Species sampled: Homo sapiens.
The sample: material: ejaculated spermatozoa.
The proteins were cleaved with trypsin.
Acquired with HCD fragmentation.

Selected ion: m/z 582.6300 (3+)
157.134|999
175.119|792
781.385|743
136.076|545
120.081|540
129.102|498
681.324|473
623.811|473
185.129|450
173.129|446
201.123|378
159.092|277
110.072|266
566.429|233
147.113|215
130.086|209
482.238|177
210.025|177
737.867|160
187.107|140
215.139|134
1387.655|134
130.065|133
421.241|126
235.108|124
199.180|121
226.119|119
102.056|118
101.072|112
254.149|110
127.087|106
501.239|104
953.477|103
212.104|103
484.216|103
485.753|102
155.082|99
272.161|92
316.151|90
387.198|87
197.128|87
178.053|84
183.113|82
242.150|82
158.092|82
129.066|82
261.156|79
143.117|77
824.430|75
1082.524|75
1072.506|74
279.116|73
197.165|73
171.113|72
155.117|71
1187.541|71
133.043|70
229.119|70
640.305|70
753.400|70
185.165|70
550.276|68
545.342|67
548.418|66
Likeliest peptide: ALSIDFEEALRNPDR
Assignment confidence: firm
PTMs: none
Molecular formula: C75H120N22O26
Error: -3.6 ppm
Cleavages seen: 10 of 14
Protein: BTB/POZ domain-containing protein 16 (BTBD16, Q32M84)
Location: 42-56
Species: Homo sapiens
Residues whose order the peaks leave open: A1-L2, A9-R11, P13-D14
Peak labels: 157.134 a2, 175.119 y1, 781.385 y13(2+), 120.081 imm(F), 681.324 y11(2+), 623.811 y10(2+), 185.129 b2, 173.129 int(LS-CO), 201.123 int(LS), 737.867 y12(2+), 421.241 y7(2+), 102.056 imm(E), 254.149 b3-H2O, 501.239 y4, 953.477 y8-NH3, 212.104 int(NP), 484.216 y4-NH3, 485.753 y8(2+), 272.161 b3, 316.151 int(SID), 387.198 y3, 183.113 int(LS-H2O), 158.092 y1-NH3, 824.430 y7-NH3, 1082.524 y9-NH3, 229.119 int(ID), 640.305 y5-NH3, 753.400 y6-NH3, 550.276 y9(2+)